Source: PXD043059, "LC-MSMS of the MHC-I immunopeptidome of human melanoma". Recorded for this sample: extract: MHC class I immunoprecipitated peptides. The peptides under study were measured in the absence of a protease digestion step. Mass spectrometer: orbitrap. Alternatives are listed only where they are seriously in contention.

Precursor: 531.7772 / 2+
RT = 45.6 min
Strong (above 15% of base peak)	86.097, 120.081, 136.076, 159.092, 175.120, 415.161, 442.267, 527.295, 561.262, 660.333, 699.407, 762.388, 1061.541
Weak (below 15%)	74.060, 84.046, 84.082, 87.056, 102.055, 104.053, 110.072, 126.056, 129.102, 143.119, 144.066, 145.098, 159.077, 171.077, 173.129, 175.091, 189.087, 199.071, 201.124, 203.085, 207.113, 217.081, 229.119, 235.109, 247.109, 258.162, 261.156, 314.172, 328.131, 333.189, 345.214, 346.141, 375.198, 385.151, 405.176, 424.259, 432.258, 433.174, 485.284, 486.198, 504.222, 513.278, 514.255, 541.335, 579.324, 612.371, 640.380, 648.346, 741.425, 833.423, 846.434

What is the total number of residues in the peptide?
Length: 10 residues.

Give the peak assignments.
345.214: y3, 442.267: y4, 541.335: y5, 612.371: y6, 699.407: y7, 217.081: b2, 129.102: y1-H2O, 424.259: y4-H2O, 199.071: b2-H2O, 346.141: b3-H2O, 433.174: b4-H2O, 102.055: a1, 189.087: a2, 74.060: imm. T, 84.046: imm. E-H2O, 84.082: imm. K-NH3, 120.081: imm. F

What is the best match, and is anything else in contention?
ESFSAVPPTK (confidence 99%)

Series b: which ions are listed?
b2.

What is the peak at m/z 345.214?
That peak, m/z 345.214, is y3: the last 3 residues (PTK), charge 1+.